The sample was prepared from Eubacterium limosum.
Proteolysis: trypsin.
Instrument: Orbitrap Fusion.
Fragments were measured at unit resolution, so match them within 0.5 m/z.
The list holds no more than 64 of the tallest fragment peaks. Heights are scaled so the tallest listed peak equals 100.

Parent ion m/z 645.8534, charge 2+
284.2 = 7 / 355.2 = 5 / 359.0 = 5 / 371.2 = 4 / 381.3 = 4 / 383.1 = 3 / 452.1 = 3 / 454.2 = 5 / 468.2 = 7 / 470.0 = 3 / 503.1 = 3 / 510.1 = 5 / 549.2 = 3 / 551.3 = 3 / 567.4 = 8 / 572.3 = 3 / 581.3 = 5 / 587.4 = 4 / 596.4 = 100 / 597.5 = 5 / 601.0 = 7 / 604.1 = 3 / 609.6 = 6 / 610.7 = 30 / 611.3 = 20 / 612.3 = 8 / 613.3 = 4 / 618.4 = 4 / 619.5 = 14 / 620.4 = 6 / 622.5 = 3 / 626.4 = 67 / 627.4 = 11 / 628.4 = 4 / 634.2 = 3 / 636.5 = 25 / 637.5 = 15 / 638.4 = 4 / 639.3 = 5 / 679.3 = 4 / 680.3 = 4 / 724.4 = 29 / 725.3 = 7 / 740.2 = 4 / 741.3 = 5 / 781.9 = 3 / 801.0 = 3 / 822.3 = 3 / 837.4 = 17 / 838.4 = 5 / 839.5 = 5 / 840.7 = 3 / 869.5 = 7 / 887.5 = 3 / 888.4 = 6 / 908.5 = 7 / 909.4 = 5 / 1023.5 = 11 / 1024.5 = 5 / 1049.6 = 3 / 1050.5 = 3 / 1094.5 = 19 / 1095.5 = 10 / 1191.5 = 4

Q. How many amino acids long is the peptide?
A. It has 12 residues.

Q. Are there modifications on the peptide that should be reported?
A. No modifications to list.

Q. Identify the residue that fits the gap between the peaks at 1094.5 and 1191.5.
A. That is a gap of 97.0, so it matches proline (P) (residue mass 97.1).

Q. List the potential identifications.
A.
- VPADAIITEYAK, almost certain

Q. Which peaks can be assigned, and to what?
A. y3 at 381.3, y5 at 611.3, y6 at 724.4, y7 at 837.4, y8 at 908.5, y9 at 1023.5, y10 at 1094.5, y11 at 1191.5, y11 2+ at 596.4, b4 at 383.1, b5 at 454.2, b6 at 567.4, a4 at 355.2, parent-H2O 2+ at 636.5, y5 iso1 at 612.3, y6 iso1 at 725.3, y7 iso1 at 838.4, y8 iso1 at 909.4, y9 iso1 at 1024.5, y10 iso1 at 1095.5

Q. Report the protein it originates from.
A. Flavoprotein (B2M23_06175, A0AAC9QT21), residues 254 to 265 (other genes whose proteins hold it: 1).